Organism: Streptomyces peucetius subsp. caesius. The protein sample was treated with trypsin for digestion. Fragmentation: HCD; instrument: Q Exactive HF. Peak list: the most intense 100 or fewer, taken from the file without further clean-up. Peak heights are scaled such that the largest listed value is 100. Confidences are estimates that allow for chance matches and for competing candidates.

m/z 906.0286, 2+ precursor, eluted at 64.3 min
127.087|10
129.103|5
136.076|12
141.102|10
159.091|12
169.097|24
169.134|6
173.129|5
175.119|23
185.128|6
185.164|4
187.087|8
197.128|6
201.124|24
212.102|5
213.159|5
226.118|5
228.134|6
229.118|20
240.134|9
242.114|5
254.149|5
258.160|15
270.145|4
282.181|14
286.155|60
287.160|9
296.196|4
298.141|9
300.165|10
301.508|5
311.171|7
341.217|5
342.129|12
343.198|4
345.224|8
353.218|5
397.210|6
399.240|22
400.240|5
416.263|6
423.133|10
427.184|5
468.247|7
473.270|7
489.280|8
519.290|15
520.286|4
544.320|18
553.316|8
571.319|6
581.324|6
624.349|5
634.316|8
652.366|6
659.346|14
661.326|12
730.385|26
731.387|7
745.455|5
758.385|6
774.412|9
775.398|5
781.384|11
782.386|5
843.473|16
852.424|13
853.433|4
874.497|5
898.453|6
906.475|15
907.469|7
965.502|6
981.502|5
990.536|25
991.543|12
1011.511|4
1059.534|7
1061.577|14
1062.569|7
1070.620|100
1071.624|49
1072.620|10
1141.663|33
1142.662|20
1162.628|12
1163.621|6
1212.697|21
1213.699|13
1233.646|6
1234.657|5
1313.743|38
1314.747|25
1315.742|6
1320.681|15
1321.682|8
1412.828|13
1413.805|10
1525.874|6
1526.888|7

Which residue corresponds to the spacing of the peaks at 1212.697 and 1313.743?
Gap: 101.046 | Match: threonine (T) | Residue mass: 101.048

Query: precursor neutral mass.
From (m/z − 1.00728) × 2 we get 1810.043 Da.

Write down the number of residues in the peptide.
17 residues long.

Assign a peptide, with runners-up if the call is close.
VWLVTAAPVETATIIAR
Confidence in the match: secure, 99%
Alternative assignments: nothing close

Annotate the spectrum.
{"159.091": "immonium W", "175.119": "y1", "240.134": "int(AAP)", "258.160": "a2", "286.155": "b2", "287.160": "b2 isotope", "343.198": "int(VTAA)", "399.240": "b3", "400.240": "b3 isotope", "745.455": "y7", "874.497": "y8", "1070.620": "y10", "1071.624": "y10 isotope", "1072.620": "y10 2nd isotope", "1141.663": "y11", "1142.662": "y11 isotope", "1212.697": "y12", "1213.699": "y12 isotope", "1313.743": "y13", "1314.747": "y13 isotope", "1315.742": "y13 2nd isotope", "1412.828": "y14", "1525.874": "y15", "1526.888": "y15 isotope"}
Looks chimeric with: DLAPALATGASGATTVSATAFLADQAGIR/3 at m/z 906.48, with b2 229.118, y3 345.224, b4 397.210, y4 416.263, b5 468.247, y5 544.320, b7 652.366, y6 659.346, y7 730.385, y8 843.473, y9 990.536, y10 1061.577, y11 1162.628